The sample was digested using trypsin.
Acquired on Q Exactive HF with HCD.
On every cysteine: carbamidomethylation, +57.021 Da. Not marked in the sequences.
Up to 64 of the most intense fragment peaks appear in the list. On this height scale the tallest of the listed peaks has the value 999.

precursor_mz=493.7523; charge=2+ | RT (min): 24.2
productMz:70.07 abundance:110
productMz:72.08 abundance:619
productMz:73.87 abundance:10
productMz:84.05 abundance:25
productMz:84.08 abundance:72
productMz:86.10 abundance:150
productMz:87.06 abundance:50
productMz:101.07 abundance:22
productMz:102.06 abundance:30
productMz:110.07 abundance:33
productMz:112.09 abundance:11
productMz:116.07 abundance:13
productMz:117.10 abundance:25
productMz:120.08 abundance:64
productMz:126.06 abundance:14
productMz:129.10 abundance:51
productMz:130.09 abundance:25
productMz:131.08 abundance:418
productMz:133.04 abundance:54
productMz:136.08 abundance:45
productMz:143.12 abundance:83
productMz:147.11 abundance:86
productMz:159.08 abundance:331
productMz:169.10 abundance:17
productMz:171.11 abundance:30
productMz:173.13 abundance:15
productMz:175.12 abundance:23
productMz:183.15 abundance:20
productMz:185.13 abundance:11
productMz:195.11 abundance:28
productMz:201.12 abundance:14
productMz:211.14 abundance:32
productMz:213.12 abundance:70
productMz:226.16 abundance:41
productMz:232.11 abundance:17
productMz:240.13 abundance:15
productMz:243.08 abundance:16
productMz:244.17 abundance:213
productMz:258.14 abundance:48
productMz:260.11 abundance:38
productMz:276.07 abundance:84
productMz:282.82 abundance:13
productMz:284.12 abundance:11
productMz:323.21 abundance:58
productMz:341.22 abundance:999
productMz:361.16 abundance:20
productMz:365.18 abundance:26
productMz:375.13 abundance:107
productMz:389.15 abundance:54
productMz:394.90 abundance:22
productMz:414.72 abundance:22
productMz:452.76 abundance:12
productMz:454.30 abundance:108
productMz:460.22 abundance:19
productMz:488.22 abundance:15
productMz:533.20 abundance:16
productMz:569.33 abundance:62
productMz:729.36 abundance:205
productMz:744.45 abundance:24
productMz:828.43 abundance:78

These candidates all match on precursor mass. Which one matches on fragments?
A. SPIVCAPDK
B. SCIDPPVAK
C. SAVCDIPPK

C, SAVCDIPPK. Count the b and y ions that match: 1 for A, 2 for B and 12 for C.

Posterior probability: 99%
Peak identities: 70.07 -> imm P, 72.08 -> imm V, 84.08 -> imm K-NH3, 86.10 -> imm L/I, 129.10 -> y1-H2O, 130.09 -> y1-NH3, 131.08 -> a2, 133.04 -> imm C(cam), 143.12 -> internal-AV-CO, 147.11 -> y1, 159.08 -> b2, 171.11 -> internal-AV, 183.15 -> internal-IP-CO, 195.11 -> internal-PP, 211.14 -> internal-IP, 226.16 -> y2-H2O, 232.11 -> internal-VC-CO, 240.13 -> b3-H2O, 244.17 -> y2, 258.14 -> b3, 260.11 -> internal-VC, 276.07 -> internal-CD, 323.21 -> y3-H2O, 341.22 -> y3, 365.18 -> y6++, 375.13 -> internal-VCD, 389.15 -> internal-CDI, 414.72 -> y7++, 454.30 -> y4, 488.22 -> internal-VCDI, 533.20 -> b5, 569.33 -> y5, 729.36 -> y6, 828.43 -> y7